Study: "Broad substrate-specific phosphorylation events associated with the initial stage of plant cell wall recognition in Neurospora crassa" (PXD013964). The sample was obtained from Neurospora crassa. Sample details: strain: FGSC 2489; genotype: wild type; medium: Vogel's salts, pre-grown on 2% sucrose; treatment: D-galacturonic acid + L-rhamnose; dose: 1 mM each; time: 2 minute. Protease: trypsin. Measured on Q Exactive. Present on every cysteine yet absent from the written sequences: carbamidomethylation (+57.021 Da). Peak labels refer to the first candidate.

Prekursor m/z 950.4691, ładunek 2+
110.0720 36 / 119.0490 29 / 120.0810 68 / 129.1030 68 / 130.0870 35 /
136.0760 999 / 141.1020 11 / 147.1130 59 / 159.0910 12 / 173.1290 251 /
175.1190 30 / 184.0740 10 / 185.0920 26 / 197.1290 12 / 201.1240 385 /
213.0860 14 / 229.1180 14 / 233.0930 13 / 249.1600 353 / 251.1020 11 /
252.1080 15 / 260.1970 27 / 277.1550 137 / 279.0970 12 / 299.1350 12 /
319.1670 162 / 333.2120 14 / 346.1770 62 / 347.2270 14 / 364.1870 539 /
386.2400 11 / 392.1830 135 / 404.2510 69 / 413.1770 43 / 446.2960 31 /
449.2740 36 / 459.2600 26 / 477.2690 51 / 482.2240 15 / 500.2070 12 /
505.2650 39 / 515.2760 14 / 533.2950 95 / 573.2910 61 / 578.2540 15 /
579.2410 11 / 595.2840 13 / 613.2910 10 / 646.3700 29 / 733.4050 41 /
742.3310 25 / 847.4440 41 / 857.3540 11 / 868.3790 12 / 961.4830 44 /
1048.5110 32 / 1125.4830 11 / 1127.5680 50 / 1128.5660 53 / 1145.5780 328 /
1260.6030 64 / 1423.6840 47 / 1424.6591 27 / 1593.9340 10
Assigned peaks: y1-H2O = 129.10; y1-NH3 = 130.09; imm(Y) = 136.08; y1 = 147.11; a2 = 173.13; internal PS = 185.09; b2 = 201.12; internal DP = 213.09; internal LY-CO = 249.16; internal YD-CO = 251.10; y2 = 260.20; internal LY = 277.16; internal YD = 279.10; internal PSN = 299.14; b3-H2O = 346.18; y3 = 347.23; b3 = 364.19; y4-H2O = 386.24; internal IYD = 392.18; y4 = 404.25; internal PSNN = 413.18; a4 = 449.27; b4-H2O = 459.26; b4 = 477.27; internal PSNNS = 500.21; y5-H2O = 515.28; y5 = 533.30; y11^2 = 573.29; internal PSNNSI = 613.29; y6 = 646.37; y7 = 733.41; y8 = 847.44; y9 = 961.48; y10 = 1048.51; y11-H2O = 1127.57; y11-NH3 = 1128.57; y11 = 1145.58; y12 = 1260.60; y13 = 1423.68
Sequences that fit:
1. SLYIYDPSNNSIEGSIK (99%)
Theoretical neutral mass: 1898.9262 Da; Precursor error: -1.3 ppm; Matched intensity: 87%; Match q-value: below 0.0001; Source protein: F-actin-capping protein subunit alpha (fac-1, Q9P5K9); Position in protein: 164-180; Observed mass: 1898.924 Da